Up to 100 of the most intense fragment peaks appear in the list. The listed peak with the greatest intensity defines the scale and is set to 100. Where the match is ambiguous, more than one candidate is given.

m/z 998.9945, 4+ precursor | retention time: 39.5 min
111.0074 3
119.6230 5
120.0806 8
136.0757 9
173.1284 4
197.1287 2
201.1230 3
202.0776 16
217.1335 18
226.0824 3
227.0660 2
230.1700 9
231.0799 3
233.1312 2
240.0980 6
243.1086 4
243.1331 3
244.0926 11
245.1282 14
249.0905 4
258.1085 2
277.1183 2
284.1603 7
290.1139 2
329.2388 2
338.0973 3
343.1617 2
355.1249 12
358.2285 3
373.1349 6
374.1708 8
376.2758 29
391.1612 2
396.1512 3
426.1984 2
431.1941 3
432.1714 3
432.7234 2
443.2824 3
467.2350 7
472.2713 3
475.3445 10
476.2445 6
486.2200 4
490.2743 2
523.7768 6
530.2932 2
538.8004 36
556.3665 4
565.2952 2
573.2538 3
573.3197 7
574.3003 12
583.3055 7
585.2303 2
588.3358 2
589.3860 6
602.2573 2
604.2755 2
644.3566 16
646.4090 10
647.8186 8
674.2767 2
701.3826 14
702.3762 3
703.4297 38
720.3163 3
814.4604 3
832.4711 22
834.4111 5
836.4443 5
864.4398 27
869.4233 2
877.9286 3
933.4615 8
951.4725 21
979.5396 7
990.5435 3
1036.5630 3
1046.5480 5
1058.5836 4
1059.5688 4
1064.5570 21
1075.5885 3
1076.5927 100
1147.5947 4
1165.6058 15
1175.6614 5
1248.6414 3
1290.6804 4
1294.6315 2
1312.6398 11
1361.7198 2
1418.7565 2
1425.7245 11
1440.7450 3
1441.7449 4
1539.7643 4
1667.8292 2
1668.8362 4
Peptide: (tmt)-QNTAGYSLTM(ox)INQSTDQFSLEQDVPFEGGNVK(tmt)
Reliability: 99%
PTMs: a TMT 6/10/11-plex tag on the N-terminus, oxidation on M10 and a TMT 6/10/11-plex tag on K32
Formula: C167[13C]8H272N42[15N]2O60S
Error: -0.7 ppm
Share of listed intensity explained: 81%
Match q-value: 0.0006
Precursor neutral mass: 3991.949 Da
Fragment ions:
376.28	y(1)
475.34	y(2)
589.39	y(3)
646.41	y(4)
703.43	y(5)
832.47	y(6)
979.54	y(7)
490.27	y(7)^2+
1076.59	y(8)
538.80	y(8)^2+
1175.66	y(9)
588.34	y(9)^2+
1290.68	y(10)
1418.76	y(11)
358.23	b(1)
472.27	b(2)
573.32	b(3)
644.36	b(4)
701.38	b(5)
864.44	b(6)
951.47	b(7)
1064.56	b(8)
1165.61	b(9)
1312.64	b(10)
1425.72	b(11)
1539.76	b(12)
1667.83	b(13)
814.46	y(6)-H2O
1058.58	y(8)-H2O
1059.57	y(8)-NH3
933.46	b(7)-H2O
1046.55	b(8)-H2O
1147.59	b(9)-H2O
1248.64	b(10)-CH4SO
1294.63	b(10)-H2O
1361.72	b(11)-CH4SO
836.44	a(6)
1036.56	a(8)
173.13	internal SL-CO
197.13	internal VP
201.12	internal SL
217.13	internal PF-CO
231.08	internal TM(ox)-H2O
240.10	internal EQ-H2O
243.11	internal NQ
243.13	internal LE
244.09	internal DQ
245.13	internal PF
249.09	internal TM(ox)
258.11	internal EQ
277.12	internal FE
343.16	internal QDV
355.12	internal EQD-H2O
373.13	internal EQD
374.17	internal PFE
391.16	internal DQF
431.19	internal PFEG
432.17	internal QSTD
486.22	internal LEQD
602.26	internal PFEGGN
120.08	F immonium
136.08	Y immonium
230.17	whole tag
1668.84	b(13) 13C

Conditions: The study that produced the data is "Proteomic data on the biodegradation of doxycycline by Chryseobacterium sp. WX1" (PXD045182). In terms of species, the sample is from Chryseobacterium sp. P567. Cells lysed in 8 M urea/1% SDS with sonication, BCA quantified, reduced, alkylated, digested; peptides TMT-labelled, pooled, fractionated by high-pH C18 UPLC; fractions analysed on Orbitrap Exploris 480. Digest: trypsin. Precursors were fragmented using HCD; instrument: Orbitrap Exploris 480.